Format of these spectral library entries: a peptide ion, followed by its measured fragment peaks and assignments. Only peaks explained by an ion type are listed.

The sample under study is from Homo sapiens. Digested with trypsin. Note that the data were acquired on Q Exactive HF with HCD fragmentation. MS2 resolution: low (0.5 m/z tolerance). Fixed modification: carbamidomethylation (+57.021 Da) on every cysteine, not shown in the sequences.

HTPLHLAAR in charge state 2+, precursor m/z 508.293
157.15|14.8% y1-H2O
175.20|16.1% y1
211.11|15.5% a2
239.15|40.9% b2
246.19|7.3% y2
389.25|8.2% y7++
430.21|8.4% y4
499.38|33.9% precursor-H2O++
567.36|10.3% y5
680.40|7.3% y6
777.44|100.0% y7
778.47|28.6% y7 13C
878.50|9.2% y8
Conf.: probable
Close rivals: HTPLHIAAR (unlikely)